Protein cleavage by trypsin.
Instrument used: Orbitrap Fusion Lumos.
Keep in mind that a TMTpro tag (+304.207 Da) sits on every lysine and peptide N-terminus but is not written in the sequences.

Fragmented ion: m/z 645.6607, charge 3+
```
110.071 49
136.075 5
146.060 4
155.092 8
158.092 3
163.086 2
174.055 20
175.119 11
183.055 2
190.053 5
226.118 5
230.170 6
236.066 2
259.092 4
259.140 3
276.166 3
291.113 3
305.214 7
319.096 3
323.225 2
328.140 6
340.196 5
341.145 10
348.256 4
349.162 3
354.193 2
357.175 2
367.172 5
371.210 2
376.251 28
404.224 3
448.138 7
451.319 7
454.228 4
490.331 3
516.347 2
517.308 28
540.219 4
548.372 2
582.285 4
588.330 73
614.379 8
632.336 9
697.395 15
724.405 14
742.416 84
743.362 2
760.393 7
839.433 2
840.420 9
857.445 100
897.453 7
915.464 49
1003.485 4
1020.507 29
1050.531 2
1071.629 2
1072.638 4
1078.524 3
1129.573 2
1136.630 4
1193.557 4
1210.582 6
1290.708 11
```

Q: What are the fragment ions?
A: 110.071 is immonium H; 136.075 is immonium Y; 158.092 is y(1)-NH3; 175.119 is y(1); 226.118 is int(PQ); 259.140 is y(2)-NH3; 276.166 is y(2); 305.214 is tag ion; 328.140 is int(HW(kyn)); 341.145 is int(PQD); 348.256 is a(1); 354.193 is b(4)-H2O++; 357.175 is int(QDL); 376.251 is b(1); 404.224 is y(3); 454.228 is int(PQDL); 517.308 is y(4); 540.219 is int(PDHW(kyn)); 582.285 is int(PQDLQ); 588.330 is b(3); 632.336 is y(5); 743.362 is y(6)-NH3; 760.393 is y(6); 839.433 is y(7)-H2O; 840.420 is y(7)-NH3; 857.445 is y(7); 897.453 is b(5)-H2O; 915.464 is b(5); 1003.485 is y(8)-NH3; 1020.507 is y(8); 1050.531 is a(6); 1078.524 is b(6); 1193.557 is y(9)-NH3; 1210.582 is y(9)

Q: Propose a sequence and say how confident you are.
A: APDHW(kyn)YPQDLQTR
Match confidence: 90%